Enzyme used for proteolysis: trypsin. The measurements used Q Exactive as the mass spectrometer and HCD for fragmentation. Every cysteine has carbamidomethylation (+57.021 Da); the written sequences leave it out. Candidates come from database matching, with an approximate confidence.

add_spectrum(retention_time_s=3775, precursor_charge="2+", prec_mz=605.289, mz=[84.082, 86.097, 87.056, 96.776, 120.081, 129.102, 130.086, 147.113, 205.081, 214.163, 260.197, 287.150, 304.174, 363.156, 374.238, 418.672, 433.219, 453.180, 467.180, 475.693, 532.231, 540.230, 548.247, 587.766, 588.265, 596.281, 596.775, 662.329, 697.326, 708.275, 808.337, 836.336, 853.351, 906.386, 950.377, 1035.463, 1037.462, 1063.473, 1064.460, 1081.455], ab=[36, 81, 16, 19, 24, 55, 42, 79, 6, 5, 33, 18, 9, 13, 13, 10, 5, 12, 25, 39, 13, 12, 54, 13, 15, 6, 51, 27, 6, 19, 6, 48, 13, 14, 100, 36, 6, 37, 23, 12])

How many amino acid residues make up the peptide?
9 residues long.

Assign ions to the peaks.
147.113 y1 +K
260.197 y2 +L
374.238 y3 +N
662.329 y5 +CQ
304.174 b2 +FR
433.219 b3 +E
548.247 b4 +D
708.275 b5 +C
836.336 b6 +Q
418.672 b6^2
950.377 b7 +N
475.693 b7^2
532.231 b8^2 +L
129.102 y1-18
130.086 y1-17
287.150 b2-17
467.180 b7-17^2
808.337 a6
596.281 precursor-18^2
596.775 precursor-17^2
84.082 immonium K-17
86.097 immonium L/I
87.056 immonium N
120.081 immonium F

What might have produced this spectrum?
FREDCQNLK
Assignment confidence: very strong, 99%
Competing matches: none in contention